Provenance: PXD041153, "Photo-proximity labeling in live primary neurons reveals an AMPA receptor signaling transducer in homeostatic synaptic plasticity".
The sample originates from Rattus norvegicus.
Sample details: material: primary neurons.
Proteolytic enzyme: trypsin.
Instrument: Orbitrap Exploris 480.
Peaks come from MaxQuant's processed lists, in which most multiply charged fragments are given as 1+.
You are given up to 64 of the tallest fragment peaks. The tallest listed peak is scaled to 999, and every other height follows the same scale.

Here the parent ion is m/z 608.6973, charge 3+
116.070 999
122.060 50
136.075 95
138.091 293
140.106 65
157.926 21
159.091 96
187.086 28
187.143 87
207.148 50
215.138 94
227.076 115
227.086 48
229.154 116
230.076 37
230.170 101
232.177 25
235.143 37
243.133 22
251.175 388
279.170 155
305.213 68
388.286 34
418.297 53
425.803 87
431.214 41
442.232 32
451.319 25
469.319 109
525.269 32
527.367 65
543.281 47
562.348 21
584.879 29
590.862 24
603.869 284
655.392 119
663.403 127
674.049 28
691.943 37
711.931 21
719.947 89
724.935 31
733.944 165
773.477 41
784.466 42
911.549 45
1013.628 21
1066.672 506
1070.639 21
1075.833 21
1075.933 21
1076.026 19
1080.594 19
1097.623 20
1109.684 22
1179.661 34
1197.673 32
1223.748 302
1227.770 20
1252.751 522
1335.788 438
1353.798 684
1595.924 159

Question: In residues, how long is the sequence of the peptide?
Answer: Peptide length = 10 residues.

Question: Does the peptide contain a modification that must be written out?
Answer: Yes, it has a TMTpro tag on the N-terminus and a TMTpro tag on K2.

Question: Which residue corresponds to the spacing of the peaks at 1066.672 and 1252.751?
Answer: A difference of 186.079 is observed; it matches tryptophan (W), residue mass 186.079.

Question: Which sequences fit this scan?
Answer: [TMTpro]-IK[TMTpro]SEWTLELP, almost certain, 99%

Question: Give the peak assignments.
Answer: y1 at 116.07, immonium W at 159.09, int TL-CO at 187.14, int TL at 215.14, y2 at 229.15, int LE at 243.13, whole tag at 305.21, b1 at 418.30, b2(2+) at 425.80, b3(2+) at 469.32, b7-H2O(2+) at 724.94, b7(2+) at 733.94, b4 at 1066.67, b5 at 1252.75, b6-H2O at 1335.79, b6 at 1353.80, b8 at 1595.92

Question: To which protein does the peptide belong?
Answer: Branched-chain-amino-acid aminotransferase, cytosolic (Bcat1, P54690), residues 402 to 411 (not unique: other genes encoding it, 1).

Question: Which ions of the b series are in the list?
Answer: b1, b2, b3, b4, b5, b6, b7 and b8.

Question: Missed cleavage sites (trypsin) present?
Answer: 1 missed: after K2.

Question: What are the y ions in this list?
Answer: y1 and y2.